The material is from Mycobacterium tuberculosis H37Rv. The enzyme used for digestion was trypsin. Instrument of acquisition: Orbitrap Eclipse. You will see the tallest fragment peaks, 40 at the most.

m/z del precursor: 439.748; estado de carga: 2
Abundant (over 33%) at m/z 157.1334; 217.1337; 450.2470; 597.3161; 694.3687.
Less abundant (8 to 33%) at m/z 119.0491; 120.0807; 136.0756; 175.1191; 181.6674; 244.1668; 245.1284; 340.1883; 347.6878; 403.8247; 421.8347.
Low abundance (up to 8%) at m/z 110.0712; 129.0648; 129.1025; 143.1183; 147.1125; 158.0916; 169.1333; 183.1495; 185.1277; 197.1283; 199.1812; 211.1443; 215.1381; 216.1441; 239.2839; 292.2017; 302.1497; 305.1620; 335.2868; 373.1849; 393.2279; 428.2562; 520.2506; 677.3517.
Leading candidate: AIPFGAFR [confident]
Mods: none | Chemical formula: C43H63N11O9 | Bonds covered: 5 of 7 | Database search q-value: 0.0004 | Measured neutral mass: 877.481 Da
Assigned peaks: 175.1191 [y1], 393.2279 [y3], 450.2470 [y4], 597.3161 [y5], 694.3687 [y6], 347.6878 [y6(2+)], 185.1277 [b2], 158.0916 [y1-17], 305.1620 [y2-17], 157.1334 [a2], 129.0648 [internal GA], 183.1495 [internal IP-28], 211.1443 [internal IP], 217.1337 [internal PF-28], 245.1284 [internal PF], 302.1497 [internal PFG], 373.1849 [internal PFGA], 120.0807 [imm(F)]